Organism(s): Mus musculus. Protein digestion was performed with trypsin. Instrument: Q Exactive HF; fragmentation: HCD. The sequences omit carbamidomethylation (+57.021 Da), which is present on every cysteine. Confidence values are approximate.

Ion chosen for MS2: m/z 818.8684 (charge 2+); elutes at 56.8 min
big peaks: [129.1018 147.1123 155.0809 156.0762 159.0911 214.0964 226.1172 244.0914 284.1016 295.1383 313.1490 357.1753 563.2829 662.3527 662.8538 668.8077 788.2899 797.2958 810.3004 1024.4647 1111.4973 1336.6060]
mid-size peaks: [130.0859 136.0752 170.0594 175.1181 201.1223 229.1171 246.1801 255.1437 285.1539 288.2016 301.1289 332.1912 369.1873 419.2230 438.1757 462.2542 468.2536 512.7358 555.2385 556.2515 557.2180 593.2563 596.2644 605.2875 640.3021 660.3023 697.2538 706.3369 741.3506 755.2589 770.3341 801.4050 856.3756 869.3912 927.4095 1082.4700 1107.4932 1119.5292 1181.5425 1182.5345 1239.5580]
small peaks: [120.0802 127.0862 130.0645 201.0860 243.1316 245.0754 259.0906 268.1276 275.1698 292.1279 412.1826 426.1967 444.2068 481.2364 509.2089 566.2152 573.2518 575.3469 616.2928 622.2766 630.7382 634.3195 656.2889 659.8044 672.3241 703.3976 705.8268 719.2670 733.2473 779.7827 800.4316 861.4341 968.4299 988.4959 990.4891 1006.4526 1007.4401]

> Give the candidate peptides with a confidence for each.
* WNPGASPADTGDVNVH (high)

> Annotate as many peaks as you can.
y_1 at 156.0762; y_2 at 255.1437; y_3 at 369.1873; y_4 at 468.2536; y_6 at 640.3021; y_7 at 741.3506; y_8 at 856.3756; y_9 at 927.4095; y_10 at 1024.4647; y_10^2 at 512.7358; y_11 at 1111.4973; y_11^2 at 556.2515; y_12 at 1182.5345; y_13 at 1239.5580; y_14 at 1336.6060; y_14^2 at 668.8077; b_2 at 301.1289; y_10-18 at 1006.4526; y_10-17 at 1007.4401; y_14-18^2 at 659.8044; b_2-17 at 284.1016; b_4-17 at 438.1757; b_5-17 at 509.2089; PGA internal at 226.1172; PGAS internal at 313.1490; PGASPA internal at 481.2364; PADTGD internal at 557.2180; W immonium at 159.0911; y_14-18^2 M+1 at 660.3023

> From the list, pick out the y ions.
y1, y2, y3, y4, y6, y7, y8, y9, y10, y11, y12, y13 and y14.

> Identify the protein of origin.
Glycogen debranching enzyme (Agl, F8VPN4), residues 680 to 695.

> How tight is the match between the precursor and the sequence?
Taking 818.8712 as the calculated m/z, the error equals -3.4 ppm.

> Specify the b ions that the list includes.
b2.